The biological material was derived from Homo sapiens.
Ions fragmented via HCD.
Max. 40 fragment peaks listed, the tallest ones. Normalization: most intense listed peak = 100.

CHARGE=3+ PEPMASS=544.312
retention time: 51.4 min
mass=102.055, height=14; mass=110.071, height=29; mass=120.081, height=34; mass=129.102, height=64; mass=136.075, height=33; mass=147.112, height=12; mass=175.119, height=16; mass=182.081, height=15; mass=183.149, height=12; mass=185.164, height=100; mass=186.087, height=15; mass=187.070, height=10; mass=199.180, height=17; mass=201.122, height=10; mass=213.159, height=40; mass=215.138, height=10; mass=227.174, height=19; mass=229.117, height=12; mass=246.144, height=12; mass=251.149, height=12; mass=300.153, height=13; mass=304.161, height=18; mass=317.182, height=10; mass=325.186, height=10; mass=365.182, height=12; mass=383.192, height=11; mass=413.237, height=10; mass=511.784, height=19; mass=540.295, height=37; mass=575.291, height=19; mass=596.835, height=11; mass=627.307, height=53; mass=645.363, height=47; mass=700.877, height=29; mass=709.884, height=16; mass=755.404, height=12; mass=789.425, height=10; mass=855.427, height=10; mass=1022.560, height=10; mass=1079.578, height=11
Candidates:
1. LVEPLGPGLKPPEER, confident, 99%
Modifications: none
Elemental formula: C74H123N19O22
Monoisotopic mass: 1629.9090 Da
Bonds covered: 9 of 14
Protein: Trifunctional enzyme subunit alpha, mitochondrial (HADHA, P40939)
Measured neutral mass: 1629.914 Da
Order taken from the database: L1-V2, P7-L9, P11-E13
Peaks accounted for: 185.164 [a2], 627.307 [y5], 645.363 [y12^2], 213.159 [b2], 540.295 [y10^2], 700.877 [y13-H2O^2], 511.784 [y9^2], 304.161 [y2], 175.119 [y1], 709.884 [y13^2], 102.055 [imm. E], 755.404 [y6], 229.117 [internal VE], 596.835 [y11^2], 1079.578 [y10], 201.122 [internal VE-CO], 1022.560 [y9], 325.186 [internal LGPG]